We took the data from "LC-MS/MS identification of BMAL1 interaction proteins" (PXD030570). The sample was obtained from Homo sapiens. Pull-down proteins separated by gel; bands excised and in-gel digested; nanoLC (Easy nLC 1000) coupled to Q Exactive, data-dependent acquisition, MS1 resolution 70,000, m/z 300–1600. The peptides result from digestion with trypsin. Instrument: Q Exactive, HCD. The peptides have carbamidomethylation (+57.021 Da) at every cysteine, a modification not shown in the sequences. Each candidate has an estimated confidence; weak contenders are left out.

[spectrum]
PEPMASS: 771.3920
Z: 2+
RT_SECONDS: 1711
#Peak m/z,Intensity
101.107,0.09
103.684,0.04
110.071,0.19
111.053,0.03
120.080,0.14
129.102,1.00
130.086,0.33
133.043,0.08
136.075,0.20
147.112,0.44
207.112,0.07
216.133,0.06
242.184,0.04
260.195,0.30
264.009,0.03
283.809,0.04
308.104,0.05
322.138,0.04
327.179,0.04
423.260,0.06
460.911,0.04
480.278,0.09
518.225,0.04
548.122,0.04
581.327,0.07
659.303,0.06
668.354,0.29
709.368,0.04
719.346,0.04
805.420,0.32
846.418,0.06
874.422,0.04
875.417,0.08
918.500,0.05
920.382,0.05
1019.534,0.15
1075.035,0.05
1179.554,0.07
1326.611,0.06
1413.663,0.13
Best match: KSFCTIHSTGYLK
Assignment confidence: very strong, 99%
Close rivals: none in contention
Modified residues: only the fixed ones; Monoisotopic mass: 1540.7708 Da; Intensity explained: 83%; Cleavages seen: 11 of 12; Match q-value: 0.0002; Taxon: Homo sapiens; Neutral mass: 1540.769 Da; Order not fixed by the main ion series: F3-C4
Annotation:
101.11 → a(1)
110.07 → immonium H
120.08 → immonium F
129.10 → y(1)-H2O
130.09 → y(1)-NH3
133.04 → immonium C(cam)
136.08 → immonium Y
147.11 → y(1)
216.13 → b(2)
242.18 → y(2)-H2O
260.20 → y(2)
308.10 → internal FC
322.14 → internal TGY
423.26 → y(3)
480.28 → y(4)
581.33 → y(5)
668.35 → y(6)
719.35 → b(6)-H2O
805.42 → y(7)
874.42 → b(7)
918.50 → y(8)
1019.53 → y(9)
1413.66 → y(12)